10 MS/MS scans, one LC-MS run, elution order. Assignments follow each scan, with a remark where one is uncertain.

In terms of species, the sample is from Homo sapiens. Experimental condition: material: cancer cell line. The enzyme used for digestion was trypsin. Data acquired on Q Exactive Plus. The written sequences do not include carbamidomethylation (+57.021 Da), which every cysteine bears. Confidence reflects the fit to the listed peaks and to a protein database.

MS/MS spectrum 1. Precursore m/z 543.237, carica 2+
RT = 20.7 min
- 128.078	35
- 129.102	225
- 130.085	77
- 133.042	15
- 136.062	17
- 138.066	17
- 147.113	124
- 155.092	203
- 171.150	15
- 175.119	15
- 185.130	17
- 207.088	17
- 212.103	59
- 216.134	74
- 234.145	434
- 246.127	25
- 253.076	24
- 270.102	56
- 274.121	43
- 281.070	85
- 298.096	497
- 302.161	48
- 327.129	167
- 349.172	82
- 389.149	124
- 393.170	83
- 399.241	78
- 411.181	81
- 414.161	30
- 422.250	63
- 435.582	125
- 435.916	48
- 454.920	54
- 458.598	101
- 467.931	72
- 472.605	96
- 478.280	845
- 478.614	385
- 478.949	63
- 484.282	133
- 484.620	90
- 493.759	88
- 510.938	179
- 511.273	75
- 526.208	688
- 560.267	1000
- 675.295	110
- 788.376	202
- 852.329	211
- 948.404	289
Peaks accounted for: 129.102 y1-H2O | 130.085 y1-NH3 | 133.042 imm(C(cam)) | 147.113 y1 | 212.103 internal-PN | 216.134 y2-H2O | 234.145 y2 | 246.127 internal-CI-CO | 270.102 a2 | 274.121 internal-CI | 298.096 b2 | 327.129 internal-DPN | 349.172 y3 | 389.149 internal-CID | 393.170 b3-H2O | 411.181 b3 | 414.161 internal-PNDS | 526.208 b4 | 560.267 y5 | 675.295 y6 | 788.376 y7 | 852.329 b7 | 948.404 y8
Possible identities:
1) HCIDPNDSK, 99%
Calculated monoisotopic mass: 1084.4608 Da | Backbone bonds with an ion: 7 of 8 | Species: Homo sapiens

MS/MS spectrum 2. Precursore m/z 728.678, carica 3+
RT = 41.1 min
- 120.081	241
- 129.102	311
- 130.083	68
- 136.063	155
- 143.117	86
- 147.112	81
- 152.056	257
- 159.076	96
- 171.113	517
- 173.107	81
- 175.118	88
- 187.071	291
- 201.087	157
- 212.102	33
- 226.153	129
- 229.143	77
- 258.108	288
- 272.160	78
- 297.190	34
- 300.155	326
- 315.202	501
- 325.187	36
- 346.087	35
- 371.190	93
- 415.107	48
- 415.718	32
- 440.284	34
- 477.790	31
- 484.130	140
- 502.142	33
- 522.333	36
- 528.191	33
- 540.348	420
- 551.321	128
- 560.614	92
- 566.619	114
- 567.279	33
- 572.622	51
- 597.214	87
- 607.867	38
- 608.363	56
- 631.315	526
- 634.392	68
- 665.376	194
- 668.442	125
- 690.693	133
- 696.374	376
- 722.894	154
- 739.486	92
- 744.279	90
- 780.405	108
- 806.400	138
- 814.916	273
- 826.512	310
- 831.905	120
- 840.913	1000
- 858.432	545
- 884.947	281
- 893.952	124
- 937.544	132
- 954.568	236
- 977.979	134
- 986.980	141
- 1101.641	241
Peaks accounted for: 120.081 imm(F) | 129.102 y1-H2O | 143.117 a2 | 147.112 y1 | 159.076 internal-AS | 171.113 b2 | 187.071 internal-GE | 201.087 internal-EA | 226.153 internal-KP | 258.108 internal-GEA | 272.160 a3 | 297.190 y3-H2O | 300.155 b3 | 315.202 y3 | 346.087 internal-DDD | 371.190 b4 | 477.790 y9 2+ | 540.348 y5 | 551.321 y10 2+ | 607.867 y11 2+ | 608.363 y11 2+ isotope | 665.376 y12 2+ | 668.442 y6 | 722.894 y13 2+ | 739.486 y7 | 780.405 y14 2+ | 814.916 y15-H3PO4 2+ | 826.512 y8 | 858.432 y16-H3PO4 2+ | 893.952 y17-H3PO4 2+ | 937.544 y9-NH3 | 954.568 y9 | 986.980 y19-H3PO4 2+ | 1101.641 y10
Possible identities:
1) LGEASS(ph)DDDLFQSAKPKPAK, 95%
2) LGEAS(ph)SDDDLFQSAKPKPAK, 5%
Calculated monoisotopic mass: 2183.0147 Da | Backbone bonds with an ion: 15 of 19

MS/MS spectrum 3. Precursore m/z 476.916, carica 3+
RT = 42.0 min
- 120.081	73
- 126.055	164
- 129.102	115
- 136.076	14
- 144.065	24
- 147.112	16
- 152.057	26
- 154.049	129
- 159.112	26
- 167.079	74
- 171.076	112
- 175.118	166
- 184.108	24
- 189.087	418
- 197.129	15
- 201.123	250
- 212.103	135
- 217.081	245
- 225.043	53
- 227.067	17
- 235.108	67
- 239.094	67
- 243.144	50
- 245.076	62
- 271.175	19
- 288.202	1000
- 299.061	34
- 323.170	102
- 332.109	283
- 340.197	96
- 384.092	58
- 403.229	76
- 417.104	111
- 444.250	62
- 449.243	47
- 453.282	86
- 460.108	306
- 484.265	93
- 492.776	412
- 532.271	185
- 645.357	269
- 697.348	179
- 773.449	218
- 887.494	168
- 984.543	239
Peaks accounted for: 175.118 y1 | 184.108 internal-PN-CO | 189.087 a2 | 212.103 internal-PN | 217.081 b2 | 227.067 internal-ED-H2O | 243.144 internal-NK | 245.076 internal-ED | 271.175 y2-NH3 | 288.202 y2 | 332.109 b3 | 340.197 internal-PNK | 403.229 y3 | 444.250 y7 2+ | 453.282 internal-IPNK | 484.265 y8-NH3 2+ | 492.776 y8 2+ | 532.271 y4 | 645.357 y5 | 697.348 internal-PNKIED | 773.449 y6 | 887.494 y7 | 984.543 y8
Possible identities:
1) SEDIPNKIEDLR, 99%
Calculated monoisotopic mass: 1427.7256 Da | Backbone bonds with an ion: 10 of 11 | Species: Homo sapiens

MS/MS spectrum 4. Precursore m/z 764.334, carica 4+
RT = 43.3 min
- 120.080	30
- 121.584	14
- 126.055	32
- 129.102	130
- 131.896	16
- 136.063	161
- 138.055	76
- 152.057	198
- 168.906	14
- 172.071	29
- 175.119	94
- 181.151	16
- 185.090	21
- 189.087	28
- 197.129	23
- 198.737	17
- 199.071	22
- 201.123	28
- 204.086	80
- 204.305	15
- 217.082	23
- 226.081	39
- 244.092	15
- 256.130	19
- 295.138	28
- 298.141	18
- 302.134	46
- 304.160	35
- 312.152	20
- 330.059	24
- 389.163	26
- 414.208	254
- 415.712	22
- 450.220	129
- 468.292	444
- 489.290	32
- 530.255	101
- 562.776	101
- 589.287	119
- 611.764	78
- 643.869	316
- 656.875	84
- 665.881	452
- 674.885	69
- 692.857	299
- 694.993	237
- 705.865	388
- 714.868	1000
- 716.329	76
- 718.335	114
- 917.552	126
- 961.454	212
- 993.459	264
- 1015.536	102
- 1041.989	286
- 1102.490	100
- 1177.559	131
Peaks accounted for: 175.119 y1 | 302.134 b3 | 304.160 y2 | 389.163 b4 | 450.220 y7-H2O 2+ | 530.255 y4 | 589.287 y9 2+ | 694.993 y17 3+ | 993.459 y16 2+ | 1041.989 y17 2+ | 1177.559 y9
Possible identities:
1) SDVSELSSS(ph)PPGPYHQEPYVCKPEER, 55%
2) SDVSELS(ph)SSPPGPYHQEPYVCKPEER, 15%
3) SDVSELSS(ph)SPPGPYHQEPYVCKPEER, 15%
Species: Homo sapiens

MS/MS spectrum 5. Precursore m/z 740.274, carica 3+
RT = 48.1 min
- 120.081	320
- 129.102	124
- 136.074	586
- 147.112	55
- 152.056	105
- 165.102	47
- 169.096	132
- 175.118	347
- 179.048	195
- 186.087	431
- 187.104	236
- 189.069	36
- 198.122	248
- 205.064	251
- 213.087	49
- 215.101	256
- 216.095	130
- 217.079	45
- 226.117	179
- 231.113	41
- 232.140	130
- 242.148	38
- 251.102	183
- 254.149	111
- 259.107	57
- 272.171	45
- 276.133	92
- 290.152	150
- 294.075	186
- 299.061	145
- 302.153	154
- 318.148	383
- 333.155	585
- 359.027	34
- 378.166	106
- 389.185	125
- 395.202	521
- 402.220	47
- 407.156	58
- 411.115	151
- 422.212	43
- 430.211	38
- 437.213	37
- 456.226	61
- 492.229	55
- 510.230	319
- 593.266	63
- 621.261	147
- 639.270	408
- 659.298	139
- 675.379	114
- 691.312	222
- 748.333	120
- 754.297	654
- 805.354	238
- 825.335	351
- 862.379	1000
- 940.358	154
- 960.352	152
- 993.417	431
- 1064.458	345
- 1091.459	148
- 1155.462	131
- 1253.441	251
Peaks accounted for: 120.081 imm(F) | 136.074 imm(Y) | 175.118 y1 | 187.104 a2 | 215.101 b2 | 232.140 y2 | 378.166 b3 | 395.202 y3 | 510.230 y4 | 621.261 y5-H2O | 639.270 y5 | 754.297 y6 | 825.335 y7 | 940.358 y8 | 1253.441 y11-H3PO4
Possible identities:
1) VDYSQFQES(ph)DDADEDYGR, 90%
2) VDYS(ph)QFQESDDADEDYGR, 5%
Calculated monoisotopic mass: 2217.8012 Da | Backbone bonds with an ion: 10 of 17 | Species: Homo sapiens

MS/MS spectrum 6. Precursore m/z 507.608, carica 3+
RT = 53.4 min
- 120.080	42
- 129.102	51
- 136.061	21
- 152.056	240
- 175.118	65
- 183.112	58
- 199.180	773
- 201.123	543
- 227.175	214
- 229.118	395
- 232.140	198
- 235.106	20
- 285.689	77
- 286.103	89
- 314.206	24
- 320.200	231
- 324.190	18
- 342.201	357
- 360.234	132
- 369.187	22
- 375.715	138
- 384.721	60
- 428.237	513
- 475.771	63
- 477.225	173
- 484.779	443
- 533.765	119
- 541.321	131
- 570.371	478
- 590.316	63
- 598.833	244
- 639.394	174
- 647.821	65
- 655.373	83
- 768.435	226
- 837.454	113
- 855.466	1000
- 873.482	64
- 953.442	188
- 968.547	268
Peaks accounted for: 175.118 y1 | 183.112 internal-IS-H2O | 199.180 a2 | 201.123 internal-IS | 227.175 b2 | 229.118 internal-LD | 232.140 y2 | 285.689 y5 2+ | 314.206 a3 | 320.200 y6-H3PO4 2+ | 324.190 b3-H2O | 342.201 b3 | 360.234 y3 | 369.187 y6 2+ | 384.721 y7-H3PO4 2+ | 428.237 y8-H3PO4 2+ | 477.225 y8 2+ | 484.779 y9-H3PO4 2+ | 533.765 y9 2+ | 541.321 y10-H3PO4 2+ | 570.371 y5 | 598.833 y11-H3PO4 2+ | 639.394 y6-H3PO4 | 647.821 y11 2+ | 655.373 y12-H3PO4 2+ | 768.435 y7-H3PO4 | 855.466 y8-H3PO4 | 953.442 y8 | 968.547 y9-H3PO4
Possible identities:
1) ILDLISES(ph)PIKGR, 99%
Calculated monoisotopic mass: 1519.8011 Da | Backbone bonds with an ion: 9 of 12 | Species: Homo sapiens

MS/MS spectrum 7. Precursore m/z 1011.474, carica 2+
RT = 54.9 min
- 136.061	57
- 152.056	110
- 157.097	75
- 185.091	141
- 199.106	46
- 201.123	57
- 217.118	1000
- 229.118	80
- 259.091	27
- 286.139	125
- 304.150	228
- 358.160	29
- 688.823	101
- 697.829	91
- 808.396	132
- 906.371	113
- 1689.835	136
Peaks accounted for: 157.097 internal-PS-CO | 185.091 internal-PS | 199.106 y2-H2O | 201.123 a2 | 217.118 y2 | 229.118 b2 | 259.091 internal-EE | 286.139 y3-H2O | 304.150 y3 | 358.160 b3 | 697.829 b14-H3PO4 2+ | 808.396 b8-H3PO4 | 906.371 b8
Possible identities:
1) VEEAS(ph)PGRPSSVDTLLSPT, 90%
Calculated monoisotopic mass: 2020.9354 Da | Backbone bonds with an ion: 5 of 18 | Species: Homo sapiens

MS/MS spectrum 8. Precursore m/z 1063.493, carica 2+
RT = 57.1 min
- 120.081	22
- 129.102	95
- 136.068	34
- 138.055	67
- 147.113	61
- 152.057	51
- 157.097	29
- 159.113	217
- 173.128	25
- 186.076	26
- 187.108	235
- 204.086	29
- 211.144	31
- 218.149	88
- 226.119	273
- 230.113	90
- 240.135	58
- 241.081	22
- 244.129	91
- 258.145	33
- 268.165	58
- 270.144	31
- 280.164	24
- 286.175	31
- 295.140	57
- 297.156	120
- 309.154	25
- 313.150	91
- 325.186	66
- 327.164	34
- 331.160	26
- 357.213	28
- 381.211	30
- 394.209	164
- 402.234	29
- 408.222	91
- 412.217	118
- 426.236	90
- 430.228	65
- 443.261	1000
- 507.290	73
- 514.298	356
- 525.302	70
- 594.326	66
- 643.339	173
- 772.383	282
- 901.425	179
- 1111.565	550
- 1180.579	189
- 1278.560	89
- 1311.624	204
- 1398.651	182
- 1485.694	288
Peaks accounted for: 129.102 y1-H2O | 147.113 y1 | 157.097 internal-VG | 159.113 a2 | 187.108 b2 | 211.144 internal-PL | 218.149 y2 | 226.119 internal-PQ | 240.135 internal-GSL-H2O | 244.129 internal-VGS | 258.145 internal-GSL | 268.165 b3-H2O | 286.175 b3 | 297.156 internal-APQ | 325.186 b4-H2O | 357.213 internal-VGSL | 402.234 a5 | 412.217 b5-H2O | 426.236 y4-NH3 | 430.228 b5 | 443.261 y4 | 514.298 y5 | 525.302 b6-H2O | 643.339 y6 | 772.383 y7 | 901.425 y8 | 1111.565 y10 | 1180.579 y11-H3PO4 | 1278.560 y11 | 1311.624 y12-H3PO4 | 1398.651 y13-H3PO4 | 1485.694 y14-H3PO4
Possible identities:
1) SVVGSLSSMS(ph)PLEEEAPQAK, 99%
Calculated monoisotopic mass: 2124.9650 Da | Backbone bonds with an ion: 12 of 19 | Species: Homo sapiens

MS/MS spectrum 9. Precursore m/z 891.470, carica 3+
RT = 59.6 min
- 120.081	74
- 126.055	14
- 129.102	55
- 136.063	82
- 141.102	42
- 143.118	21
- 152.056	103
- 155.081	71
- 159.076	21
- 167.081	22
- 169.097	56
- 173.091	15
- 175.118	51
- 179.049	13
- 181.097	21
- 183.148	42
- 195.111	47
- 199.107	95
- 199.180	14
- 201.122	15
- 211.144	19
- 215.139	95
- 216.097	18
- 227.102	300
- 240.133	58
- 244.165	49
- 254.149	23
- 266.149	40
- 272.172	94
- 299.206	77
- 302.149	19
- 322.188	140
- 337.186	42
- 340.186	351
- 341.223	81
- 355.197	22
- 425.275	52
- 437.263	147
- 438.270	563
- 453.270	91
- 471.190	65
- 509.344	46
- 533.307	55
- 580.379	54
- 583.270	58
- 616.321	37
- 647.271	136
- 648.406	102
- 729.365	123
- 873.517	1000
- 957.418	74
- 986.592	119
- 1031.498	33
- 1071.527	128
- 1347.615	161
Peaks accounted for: 129.102 y1-H2O | 141.102 b3-H2O 2+ | 155.081 internal-PG | 159.076 internal-TG | 169.097 b2-NH3 | 173.091 internal-AT | 183.148 internal-IP-CO | 195.111 internal-PP | 199.107 internal-PE-CO | 211.144 internal-IP | 227.102 internal-PE | 244.165 y2 | 299.206 b3 | 340.186 internal-PEL | 437.263 y9 2+ | 438.270 y4 | 453.270 internal-PELL | 509.344 b5 | 533.307 internal-PGAPLP | 580.379 b6 | 648.406 y6 | 873.517 y9 | 986.592 y10 | 1347.615 b13
Possible identities:
1) KGIPLATGDTS(ph)PEPELLPGAPLPPPK, 70%
2) KGIPLATGDT(ph)SPEPELLPGAPLPPPK, 10%
3) KGIPLAT(ph)GDTSPEPELLPGAPLPPPK, 5%
Species: Homo sapiens

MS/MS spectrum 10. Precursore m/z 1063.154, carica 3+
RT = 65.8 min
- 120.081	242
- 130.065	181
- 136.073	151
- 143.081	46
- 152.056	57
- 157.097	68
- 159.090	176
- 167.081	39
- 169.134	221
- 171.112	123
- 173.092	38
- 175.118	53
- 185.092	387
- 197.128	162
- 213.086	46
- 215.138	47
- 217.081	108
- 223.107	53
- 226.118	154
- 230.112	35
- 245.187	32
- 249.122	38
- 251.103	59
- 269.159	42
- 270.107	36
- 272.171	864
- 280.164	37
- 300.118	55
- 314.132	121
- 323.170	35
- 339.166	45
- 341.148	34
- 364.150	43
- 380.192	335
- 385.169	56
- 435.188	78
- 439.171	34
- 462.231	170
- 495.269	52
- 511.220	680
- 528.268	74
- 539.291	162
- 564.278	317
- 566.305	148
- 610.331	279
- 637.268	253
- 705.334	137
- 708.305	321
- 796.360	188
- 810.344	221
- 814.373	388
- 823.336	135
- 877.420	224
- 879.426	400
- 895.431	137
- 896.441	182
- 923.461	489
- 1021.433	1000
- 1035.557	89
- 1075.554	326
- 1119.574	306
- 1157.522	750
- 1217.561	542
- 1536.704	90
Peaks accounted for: 120.081 imm(F) | 136.073 imm(Y) | 157.097 internal-PS-CO | 159.090 imm(W) | 167.081 internal-PS-H2O | 169.134 internal-PV-CO | 173.092 internal-TA | 175.118 y1 | 185.092 internal-PS | 197.128 internal-PV | 213.086 internal-DP | 217.081 internal-TD | 223.107 a2 | 226.118 internal-PQ | 249.122 internal-TF | 251.103 b2 | 272.171 y2 | 314.132 internal-PTD | 323.170 internal-PQP | 339.166 internal-PSPG | 364.150 internal-TFD | 380.192 internal-PGPQ | 385.169 internal-PTDA | 435.188 b4 | 439.171 y3 | 462.231 y9-H3PO4 2+ | 511.220 y9 2+ | 539.291 y5-H3PO4 | 564.278 internal-PSPGPQ | 610.331 y6-H3PO4 | 637.268 y5 | 708.305 y6 | 796.360 b8-H2O | 814.373 b8 | 823.336 y7 | 923.461 y9-H3PO4 | 1021.433 y9 | 1119.574 y11-H3PO4 | 1217.561 y11 | 1536.704 b15
Possible identities:
1) SYPSPGPQPPGPSWTATFDPVPTDAPTS(ph)PR, 90%
Calculated monoisotopic mass: 3186.4336 Da | Backbone bonds with an ion: 12 of 29 | Species: Homo sapiens